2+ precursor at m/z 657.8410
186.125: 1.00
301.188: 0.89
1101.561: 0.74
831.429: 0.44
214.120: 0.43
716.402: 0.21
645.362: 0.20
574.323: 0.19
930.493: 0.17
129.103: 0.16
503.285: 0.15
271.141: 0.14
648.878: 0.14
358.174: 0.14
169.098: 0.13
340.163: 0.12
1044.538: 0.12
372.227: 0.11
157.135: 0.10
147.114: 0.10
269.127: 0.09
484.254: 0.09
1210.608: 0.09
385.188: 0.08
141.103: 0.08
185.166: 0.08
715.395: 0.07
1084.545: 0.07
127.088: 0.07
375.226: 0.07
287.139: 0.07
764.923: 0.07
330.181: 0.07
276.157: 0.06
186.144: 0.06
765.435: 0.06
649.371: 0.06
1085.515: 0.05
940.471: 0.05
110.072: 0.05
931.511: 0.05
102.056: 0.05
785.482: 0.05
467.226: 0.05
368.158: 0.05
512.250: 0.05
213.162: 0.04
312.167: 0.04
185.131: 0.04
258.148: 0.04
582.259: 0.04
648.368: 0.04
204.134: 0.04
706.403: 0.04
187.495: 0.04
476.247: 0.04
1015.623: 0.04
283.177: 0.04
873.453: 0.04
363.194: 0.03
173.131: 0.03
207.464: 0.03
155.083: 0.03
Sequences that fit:
1) NVGNVDAAAGAVEK: almost certain
Elemental formula: C54H91N17O21
Precursor error: +7.5 ppm
Share of listed intensity explained: 57%
Backbone bonds with an ion: 11 of 13
From protein: Chemotaxis protein (C3Y92_03705, A0A4P6HIN2)
Position in protein: 550-563
Neutral mass: 1313.667 Da
Annotated peaks:
186.125: 1.00 "a2"
301.188: 0.89 "n/a"
1101.561: 0.74 "y12"
831.429: 0.44 "y9"
214.120: 0.43 "b2"
716.402: 0.21 "y8"
645.362: 0.20 "y7"
574.323: 0.19 "y6"
930.493: 0.17 "y10"
129.103: 0.16 "y1-H2O"
503.285: 0.15 "y5"
271.141: 0.14 "b3"
648.878: 0.14 "n/a"
358.174: 0.14 "n/a"
169.098: 0.13 "n/a"
340.163: 0.12 "n/a"
1044.538: 0.12 "y11"
372.227: 0.11 "n/a"
157.135: 0.10 "n/a"
147.114: 0.10 "y1"
269.127: 0.09 "n/a"
484.254: 0.09 "b5"
1210.608: 0.09 "n/a"
385.188: 0.08 "b4"
141.103: 0.08 "n/a"
185.166: 0.08 "n/a"
715.395: 0.07 "n/a"
1084.545: 0.07 "n/a"
127.088: 0.07 "n/a"
375.226: 0.07 "y3"
287.139: 0.07 "n/a"
764.923: 0.07 "n/a"
330.181: 0.07 "n/a"
276.157: 0.06 "y2"
186.144: 0.06 "n/a"
765.435: 0.06 "n/a"
649.371: 0.06 "n/a"
1085.515: 0.05 "n/a"
940.471: 0.05 "n/a"
110.072: 0.05 "n/a"
931.511: 0.05 "n/a"
102.056: 0.05 "imm. E"
785.482: 0.05 "n/a"
467.226: 0.05 "b5-NH3"
368.158: 0.05 "b4-NH3"
512.250: 0.05 "n/a"
213.162: 0.04 "n/a"
312.167: 0.04 "n/a"
185.131: 0.04 "n/a"
258.148: 0.04 "y2-H2O"
582.259: 0.04 "b6-NH3"
648.368: 0.04 "n/a"
204.134: 0.04 "n/a"
706.403: 0.04 "n/a"
187.495: 0.04 "n/a"
476.247: 0.04 "n/a"
1015.623: 0.04 "n/a"
283.177: 0.04 "n/a"
873.453: 0.04 "n/a"
363.194: 0.03 "n/a"
173.131: 0.03 "n/a"
207.464: 0.03 "n/a"
155.083: 0.03 "n/a"

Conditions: Mid-exponential cells pelleted, sonicated, reduced (DTT), urea-denatured, acrylamide-alkylated, protein aggregation capture on magnetic beads, on-bead trypsin digestion, C8 cleanup; label-free nLC-MS/MS on Orbitrap Exploris 480. Experimental condition: material: cells; genotype: wild type; treatment: electron donor: methanol; dose: 20 mM; medium: sulfate basal medium with cobalt and vitamin B12; time: mid-exponential phase. Enzymatic digestion was performed using trypsin. Mass spectrometer: Orbitrap Exploris 480. Fragmentation method: HCD.